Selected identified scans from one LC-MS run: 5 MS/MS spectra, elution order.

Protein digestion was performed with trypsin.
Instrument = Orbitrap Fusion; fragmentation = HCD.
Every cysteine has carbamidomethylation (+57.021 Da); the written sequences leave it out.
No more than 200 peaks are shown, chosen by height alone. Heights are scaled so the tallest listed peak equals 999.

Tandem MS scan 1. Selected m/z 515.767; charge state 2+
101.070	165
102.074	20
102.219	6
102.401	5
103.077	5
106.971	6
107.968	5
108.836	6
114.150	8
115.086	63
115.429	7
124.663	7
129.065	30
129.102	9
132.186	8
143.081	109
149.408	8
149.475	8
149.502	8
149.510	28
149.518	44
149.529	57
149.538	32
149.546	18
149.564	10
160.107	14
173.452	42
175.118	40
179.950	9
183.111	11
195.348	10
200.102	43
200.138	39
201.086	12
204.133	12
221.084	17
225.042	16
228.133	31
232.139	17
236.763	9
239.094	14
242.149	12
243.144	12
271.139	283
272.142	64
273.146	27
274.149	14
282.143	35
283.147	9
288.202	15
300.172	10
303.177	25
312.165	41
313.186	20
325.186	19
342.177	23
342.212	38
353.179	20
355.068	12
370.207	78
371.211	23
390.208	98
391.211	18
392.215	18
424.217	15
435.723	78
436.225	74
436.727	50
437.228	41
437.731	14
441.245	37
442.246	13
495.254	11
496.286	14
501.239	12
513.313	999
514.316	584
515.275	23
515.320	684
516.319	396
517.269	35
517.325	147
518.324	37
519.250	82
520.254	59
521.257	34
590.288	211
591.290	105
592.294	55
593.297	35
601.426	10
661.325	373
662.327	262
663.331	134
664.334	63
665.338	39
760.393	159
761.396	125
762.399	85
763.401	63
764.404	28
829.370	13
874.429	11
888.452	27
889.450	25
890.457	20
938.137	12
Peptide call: AAQVAAESAGR
Est. probability: 0.99
Runners-up: -
Bonds covered: 9 of 10 | Specificity: one end was not made by the enzyme | Residues the ladder does not order: none
Marked peaks: 661.325: y7, 271.139: b3, 662.327: y7 M+1, 590.288: y6, 101.070: imm. Q, 760.393: y8, 663.331: y7 M+2, 761.396: y8 M+1, 143.081: b2, 591.290: y6 M+1, 390.208: y4, 762.399: y8 M+2, 519.250: y5, 435.723: y9-H2O^2, 370.207: b4, 436.225: y9-H2O^2 M+1, 272.142: b3 M+1, 664.334: y7 M+3, 115.086: a2, 763.401: y8 M+3, 520.254: y5 M+1, 592.294: y6 M+2, 436.727: y9-H2O^2 M+2, 200.102: internal-AQ, 437.228: y9-H2O^2 M+3, 175.118: y1, 200.138: internal-QV-CO, 342.212: a4, 441.245: b5, 593.297: y6 M+3, 521.257: y5 M+2, 228.133: internal-QV, 129.065: internal-AG, 888.452: y9, 273.146: b3 M+2, 303.177: y3, 889.450: y9 M+1, 371.211: b4 M+1, 102.074: imm. Q M+1, 890.457: y9 M+2, 353.179: b4-NH3, 391.211: y4 M+1, 232.139: y2, 424.217: b5-NH3, 442.246: b5 M+1, 201.086: internal-AE, 501.239: y5-H2O, 242.149: internal-VAA, 243.144: a3, 495.254: b6-NH3, 103.077: imm. Q M+2

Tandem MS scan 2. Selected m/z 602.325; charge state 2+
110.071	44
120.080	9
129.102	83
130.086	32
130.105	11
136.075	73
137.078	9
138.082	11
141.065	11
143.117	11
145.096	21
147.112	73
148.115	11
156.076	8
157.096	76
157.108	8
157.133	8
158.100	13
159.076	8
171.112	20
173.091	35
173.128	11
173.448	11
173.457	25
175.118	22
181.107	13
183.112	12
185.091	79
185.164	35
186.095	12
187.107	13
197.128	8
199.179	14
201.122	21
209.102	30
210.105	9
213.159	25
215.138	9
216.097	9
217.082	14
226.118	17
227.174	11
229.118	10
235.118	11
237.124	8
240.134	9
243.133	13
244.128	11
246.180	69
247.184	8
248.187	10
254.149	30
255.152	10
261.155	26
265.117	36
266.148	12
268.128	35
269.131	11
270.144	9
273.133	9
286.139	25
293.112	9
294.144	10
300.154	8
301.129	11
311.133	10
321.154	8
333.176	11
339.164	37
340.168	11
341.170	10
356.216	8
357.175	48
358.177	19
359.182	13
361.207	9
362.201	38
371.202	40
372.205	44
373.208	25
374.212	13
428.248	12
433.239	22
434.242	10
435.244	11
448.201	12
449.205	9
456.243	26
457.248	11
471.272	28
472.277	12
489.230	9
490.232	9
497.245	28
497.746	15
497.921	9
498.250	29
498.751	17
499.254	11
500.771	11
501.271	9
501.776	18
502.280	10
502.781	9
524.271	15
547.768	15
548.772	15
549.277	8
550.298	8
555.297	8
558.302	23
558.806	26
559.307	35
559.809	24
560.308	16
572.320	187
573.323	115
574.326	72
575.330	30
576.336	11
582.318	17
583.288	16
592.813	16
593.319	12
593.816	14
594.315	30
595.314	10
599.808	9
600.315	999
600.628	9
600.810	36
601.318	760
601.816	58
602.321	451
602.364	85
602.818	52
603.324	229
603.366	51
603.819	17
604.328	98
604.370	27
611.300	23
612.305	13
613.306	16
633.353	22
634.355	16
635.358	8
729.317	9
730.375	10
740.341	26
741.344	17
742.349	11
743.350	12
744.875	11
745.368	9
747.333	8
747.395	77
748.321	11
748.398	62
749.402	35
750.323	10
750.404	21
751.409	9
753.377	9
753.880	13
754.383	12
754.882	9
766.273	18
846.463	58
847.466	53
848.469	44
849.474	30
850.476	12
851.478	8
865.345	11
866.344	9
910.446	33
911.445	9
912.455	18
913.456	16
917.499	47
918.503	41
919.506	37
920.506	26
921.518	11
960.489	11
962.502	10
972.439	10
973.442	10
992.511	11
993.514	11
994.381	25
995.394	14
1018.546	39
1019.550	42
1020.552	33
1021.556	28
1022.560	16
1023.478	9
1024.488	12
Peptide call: SPTAVNSLATNK via the M+1 peak
Est. probability: 0.99
Runners-up: -
Bonds covered: 10 of 11 | Residues the ladder does not order: S7-L8
Marked peaks: 602.321: prec^2 M+1, 129.102: y1-H2O, 185.091: b2, 747.395: y7, 157.096: a2, 147.112: y1, 748.398: y7 M+1, 601.816: prec^2, 846.463: y8, 847.466: y8 M+1, 602.818: prec^2 M+2, 357.175: b4, 917.499: y9, 848.469: y8 M+2, 1019.550: y10 M+1, 918.503: y9 M+1, 1018.546: y10, 362.201: y3, 339.164: b4-H2O, 919.506: y9 M+2, 749.402: y7 M+2, 559.307: y11^2 M+2, 268.128: b3-H2O, 1020.552: y10 M+2, 130.086: y1-NH3, 849.474: y8 M+3, 1021.556: y10 M+3, 920.506: y9 M+3, 558.806: y11^2 M+1, 456.243: b5, 261.155: y2, 373.208: internal-SLAT, 286.139: b3, 559.809: y11^2 M+3, 558.302: y11^2, 433.239: y4, 633.353: y6, 750.404: y7 M+3, 358.177: b4 M+1, 592.813: prec-H2O^2, 634.355: y6 M+1, 593.816: prec-H2O^2 M+2, 158.100: a2 M+1, 374.212: internal-SLAT M+1, 754.383: b8-NH3 M+1, 428.248: a5, 593.319: prec-H2O^2 M+1, 186.095: b2 M+1, 457.248: b5 M+1, 130.105: y1-H2O M+1, 340.168: b4-H2O M+1, 269.131: b3-H2O M+1, 244.128: y2-NH3, 148.115: y1 M+1, 500.771: y10-H2O^2, 434.242: y4 M+1, 730.375: y7-NH3, 753.377: b8-NH3, 270.144: internal-PTA, 501.271: y10-H2O^2 M+1, 635.358: y6 M+2

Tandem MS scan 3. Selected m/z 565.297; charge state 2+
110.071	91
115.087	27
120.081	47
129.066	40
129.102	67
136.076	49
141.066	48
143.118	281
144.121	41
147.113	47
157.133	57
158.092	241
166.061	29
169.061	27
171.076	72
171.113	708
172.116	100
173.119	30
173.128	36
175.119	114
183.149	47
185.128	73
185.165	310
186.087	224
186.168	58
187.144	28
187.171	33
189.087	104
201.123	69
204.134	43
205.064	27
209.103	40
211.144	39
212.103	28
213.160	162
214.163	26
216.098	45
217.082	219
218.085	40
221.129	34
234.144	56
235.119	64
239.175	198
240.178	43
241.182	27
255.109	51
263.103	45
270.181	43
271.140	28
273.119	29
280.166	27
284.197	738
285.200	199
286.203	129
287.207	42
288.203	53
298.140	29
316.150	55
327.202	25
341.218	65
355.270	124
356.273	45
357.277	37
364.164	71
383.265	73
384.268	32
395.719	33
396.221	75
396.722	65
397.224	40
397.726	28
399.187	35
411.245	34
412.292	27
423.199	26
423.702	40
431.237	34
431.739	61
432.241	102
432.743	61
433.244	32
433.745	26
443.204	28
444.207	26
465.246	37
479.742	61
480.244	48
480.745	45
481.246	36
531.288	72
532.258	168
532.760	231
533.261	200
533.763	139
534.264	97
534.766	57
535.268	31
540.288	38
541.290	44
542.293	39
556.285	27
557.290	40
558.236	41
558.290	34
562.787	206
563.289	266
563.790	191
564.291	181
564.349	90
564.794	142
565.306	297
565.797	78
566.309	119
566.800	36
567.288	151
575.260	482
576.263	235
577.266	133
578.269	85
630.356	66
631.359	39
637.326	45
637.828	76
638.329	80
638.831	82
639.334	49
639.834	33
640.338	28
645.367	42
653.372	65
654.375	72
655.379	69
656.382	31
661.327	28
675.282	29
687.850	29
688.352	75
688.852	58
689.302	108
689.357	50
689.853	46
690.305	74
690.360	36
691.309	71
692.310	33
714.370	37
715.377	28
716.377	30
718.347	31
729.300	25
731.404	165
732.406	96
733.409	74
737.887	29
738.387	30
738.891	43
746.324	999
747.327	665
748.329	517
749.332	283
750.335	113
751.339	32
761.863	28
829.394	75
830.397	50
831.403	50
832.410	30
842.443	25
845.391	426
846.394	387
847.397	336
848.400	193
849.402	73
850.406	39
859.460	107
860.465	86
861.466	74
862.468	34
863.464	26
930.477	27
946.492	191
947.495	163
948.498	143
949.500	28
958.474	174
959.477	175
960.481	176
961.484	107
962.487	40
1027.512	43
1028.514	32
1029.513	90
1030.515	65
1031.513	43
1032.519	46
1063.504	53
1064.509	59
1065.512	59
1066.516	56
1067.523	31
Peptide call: VALVGNPNCGK via the M+1 peak
Est. probability: 0.99
Runners-up: -
Bonds covered: 9 of 10 | Residues the ladder does not order: P7-N8
Marked peaks: 746.324: y7, 284.197: b3, 171.113: b2, 747.327: y7 M+1, 748.329: y7 M+2, 575.260: y5, 845.391: y8, 846.394: y8 M+1, 847.397: y8 M+2, 749.332: y7 M+3, 143.118: a2, 576.263: y5 M+1, 285.200: b3 M+1, 848.400: y8 M+3, 960.481: y9 M+2, 959.477: y9 M+1, 958.474: y9, 564.794: prec^2, 577.266: y5 M+2, 355.270: a4, 689.302: y6, 961.484: y9 M+3, 172.116: b2 M+1, 1029.513: y10, 578.269: y5 M+3, 690.305: y6 M+1, 383.265: b4, 364.164: y3, 129.102: y1-H2O, 341.218: internal-ALVG, 1030.515: y10 M+1, 479.742: y9^2, 480.244: y9^2 M+1, 147.113: y1, 1032.519: y10 M+3, 480.745: y9^2 M+2, 356.273: a4 M+1, 270.181: internal-LVG, 1031.513: y10 M+2, 204.134: y2, 144.121: a2 M+1, 558.236: y5-NH3, 423.702: y8^2 M+1, 481.246: y9^2 M+3, 384.268: b4 M+1, 173.119: b2 M+2, 271.140: internal-VGN, 556.285: prec-NH3^2, 423.199: y8^2, 729.300: y7-NH3

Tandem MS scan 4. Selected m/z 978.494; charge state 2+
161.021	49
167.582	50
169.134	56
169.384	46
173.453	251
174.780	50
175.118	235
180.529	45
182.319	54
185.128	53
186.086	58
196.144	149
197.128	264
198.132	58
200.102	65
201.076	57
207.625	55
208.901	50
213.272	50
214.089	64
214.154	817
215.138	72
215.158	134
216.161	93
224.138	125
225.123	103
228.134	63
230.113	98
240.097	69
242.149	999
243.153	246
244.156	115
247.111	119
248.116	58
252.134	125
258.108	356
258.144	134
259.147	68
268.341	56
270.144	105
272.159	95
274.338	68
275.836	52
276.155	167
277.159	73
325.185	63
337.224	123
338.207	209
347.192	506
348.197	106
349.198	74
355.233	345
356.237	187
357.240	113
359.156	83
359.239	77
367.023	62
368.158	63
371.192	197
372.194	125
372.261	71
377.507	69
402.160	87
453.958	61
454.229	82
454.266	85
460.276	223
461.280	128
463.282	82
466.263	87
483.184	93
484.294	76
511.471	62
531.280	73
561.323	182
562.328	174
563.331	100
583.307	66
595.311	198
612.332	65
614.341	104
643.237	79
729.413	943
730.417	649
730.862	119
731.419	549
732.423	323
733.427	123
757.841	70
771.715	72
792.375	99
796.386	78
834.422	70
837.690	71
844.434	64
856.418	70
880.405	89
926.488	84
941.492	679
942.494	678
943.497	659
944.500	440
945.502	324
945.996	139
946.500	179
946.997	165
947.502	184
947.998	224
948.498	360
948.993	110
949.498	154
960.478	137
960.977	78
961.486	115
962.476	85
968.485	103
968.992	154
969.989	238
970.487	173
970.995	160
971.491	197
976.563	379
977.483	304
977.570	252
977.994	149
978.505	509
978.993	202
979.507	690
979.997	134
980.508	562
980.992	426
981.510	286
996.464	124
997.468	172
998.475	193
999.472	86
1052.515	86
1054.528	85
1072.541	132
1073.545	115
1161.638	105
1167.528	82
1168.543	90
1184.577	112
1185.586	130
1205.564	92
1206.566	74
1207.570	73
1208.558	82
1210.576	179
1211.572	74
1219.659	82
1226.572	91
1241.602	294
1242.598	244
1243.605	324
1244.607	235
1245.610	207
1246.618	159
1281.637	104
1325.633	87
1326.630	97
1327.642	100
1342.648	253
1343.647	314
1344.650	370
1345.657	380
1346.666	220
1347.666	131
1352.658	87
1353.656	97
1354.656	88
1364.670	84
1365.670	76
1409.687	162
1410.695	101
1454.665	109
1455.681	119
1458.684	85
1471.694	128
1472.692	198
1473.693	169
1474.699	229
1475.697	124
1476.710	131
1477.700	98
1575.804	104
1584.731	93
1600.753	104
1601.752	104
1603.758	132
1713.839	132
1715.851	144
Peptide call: QILQETGNEPDPATLAEK via the M+2 peak
Est. probability: 0.99
Runners-up: -
Bonds covered: 13 of 17 | Residues the ladder does not order: Q1-I2, N8-E9, P12-A13, E17-K18
Marked peaks: 242.149: b2, 729.413: y7, 214.154: a2, 941.492: y9, 942.494: y9 M+1, 943.497: y9 M+2, 730.417: y7 M+1, 731.419: y7 M+2, 347.192: y3, 944.500: y9 M+3, 1345.657: y13 M+3, 1344.650: y13 M+2, 258.108: internal-QE, 355.233: b3, 1243.605: y12 M+2, 732.423: y7 M+3, 1343.647: y13 M+1, 977.483: prec^2, 1241.602: y12, 197.128: internal-TL-H2O, 1342.648: y13, 243.153: b2 M+1, 1242.598: y12 M+1, 1244.607: y12 M+3, 1474.699: y14 M+3, 460.276: y4, 338.207: b3-NH3, 1472.692: y14 M+1, 595.311: b5-NH3, 371.192: internal-LQE, 998.475: b9-NH3 M+2, 356.237: b3 M+1, 561.323: y5, 562.328: y5 M+1, 997.468: b9-NH3 M+1, 1473.693: y14 M+2, 276.155: y2, 968.992: prec-H2O^2 M+1, 977.994: prec^2 M+1, 215.158: a2 M+1, 258.144: y2-H2O, 1185.586: y11 M+1, 1471.694: y14, 461.280: y4 M+1, 252.134: internal-PAT-H2O, 224.138: b2-H2O, 996.464: b9-NH3, 337.224: b3-H2O, 1455.681: y14-NH3 M+1, 1184.577: y11, 1454.665: y14-NH3, 348.197: y3 M+1, 270.144: internal-PAT, 968.485: prec-H2O^2, 225.123: b2-NH3, 563.331: y5 M+2, 230.113: internal-QE-CO, 402.160: internal-ETGN, 466.263: b4-NH3, 1052.515: y10-H2O, 999.472: b9-NH3 M+3, 454.266: internal-PATLA, 359.156: internal-QET, 277.159: y2 M+1, 215.138: internal-TL, 240.097: internal-QE-H2O, 583.307: internal-PATLAE, 612.332: b5, 844.434: y8, 198.132: internal-TL-H2O M+1, 185.128: internal-LA

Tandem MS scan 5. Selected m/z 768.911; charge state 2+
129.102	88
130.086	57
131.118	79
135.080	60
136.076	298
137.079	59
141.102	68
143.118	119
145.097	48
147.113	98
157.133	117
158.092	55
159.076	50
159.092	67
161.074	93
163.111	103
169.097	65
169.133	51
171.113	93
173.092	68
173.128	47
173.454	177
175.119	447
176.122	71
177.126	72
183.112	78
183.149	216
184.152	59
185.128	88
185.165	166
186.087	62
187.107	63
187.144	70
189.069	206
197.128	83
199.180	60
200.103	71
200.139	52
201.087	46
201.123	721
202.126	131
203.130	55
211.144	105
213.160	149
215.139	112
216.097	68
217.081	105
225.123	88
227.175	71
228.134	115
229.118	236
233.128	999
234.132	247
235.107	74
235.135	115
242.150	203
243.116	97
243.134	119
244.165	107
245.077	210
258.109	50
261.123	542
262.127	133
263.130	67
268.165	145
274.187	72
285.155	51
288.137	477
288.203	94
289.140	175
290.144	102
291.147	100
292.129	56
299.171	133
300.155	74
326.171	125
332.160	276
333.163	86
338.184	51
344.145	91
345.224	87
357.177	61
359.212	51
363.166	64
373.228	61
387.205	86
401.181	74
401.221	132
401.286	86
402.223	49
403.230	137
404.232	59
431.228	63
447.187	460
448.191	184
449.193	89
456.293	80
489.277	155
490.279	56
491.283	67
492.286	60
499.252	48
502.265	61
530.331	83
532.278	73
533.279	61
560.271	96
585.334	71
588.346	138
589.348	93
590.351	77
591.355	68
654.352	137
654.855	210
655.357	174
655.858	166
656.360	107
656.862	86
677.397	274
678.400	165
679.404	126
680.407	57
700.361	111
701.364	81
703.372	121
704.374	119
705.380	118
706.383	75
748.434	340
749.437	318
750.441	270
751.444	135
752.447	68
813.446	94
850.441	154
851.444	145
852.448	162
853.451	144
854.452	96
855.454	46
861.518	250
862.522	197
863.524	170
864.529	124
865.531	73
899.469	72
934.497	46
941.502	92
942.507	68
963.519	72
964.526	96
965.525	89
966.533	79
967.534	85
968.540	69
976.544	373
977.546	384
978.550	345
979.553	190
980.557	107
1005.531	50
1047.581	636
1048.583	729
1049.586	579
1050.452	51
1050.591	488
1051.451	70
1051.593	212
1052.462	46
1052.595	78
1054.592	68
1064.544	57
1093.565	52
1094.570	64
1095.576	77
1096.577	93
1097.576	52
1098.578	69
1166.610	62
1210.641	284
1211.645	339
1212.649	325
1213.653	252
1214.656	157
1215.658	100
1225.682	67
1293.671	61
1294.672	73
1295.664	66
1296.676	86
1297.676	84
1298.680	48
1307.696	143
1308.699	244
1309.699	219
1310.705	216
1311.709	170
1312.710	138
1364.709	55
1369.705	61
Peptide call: DLPYADLAFEILR via the M+1 peak
Est. probability: 0.99
Runners-up: -
Bonds covered: 11 of 12 | Residues the ladder does not order: D1-L2
Marked peaks: 1048.583: y9 M+1, 201.123: a2, 1047.581: y9, 1049.586: y9 M+2, 1050.591: y9 M+3, 447.187: internal-PYAD, 175.119: y1, 977.546: y8 M+1, 976.544: y8, 978.550: y8 M+2, 748.434: y6, 1211.645: y10 M+1, 1212.649: y10 M+2, 749.437: y6 M+1, 136.076: imm. Y, 1210.641: y10, 332.160: internal-PYA, 677.397: y5, 750.441: y6 M+2, 1213.653: y10 M+3, 861.518: y7, 1308.699: y11 M+1, 229.118: b2, 1309.699: y11 M+2, 1310.705: y11 M+3, 654.855: y11^2 M+1, 862.522: y7 M+1, 979.553: y8 M+3, 448.191: internal-PYAD M+1, 655.357: y11^2 M+2, 863.524: y7 M+2, 655.858: y11^2 M+3, 678.400: y5 M+1, 1307.696: y11, 654.352: y11^2, 751.444: y6 M+3, 202.126: a2 M+1, 679.404: y5 M+2, 326.171: b3, 864.529: y7 M+3, 560.271: b5, 288.203: y2, 449.193: internal-PYAD M+2, 333.163: internal-PYA M+1, 401.286: y3, 530.331: y4, 300.155: internal-ADL, 532.278: a5, 176.122: y1 M+1, 533.279: a5 M+1, 137.079: imm. Y M+1, 680.407: y5 M+3, 158.092: y1-NH3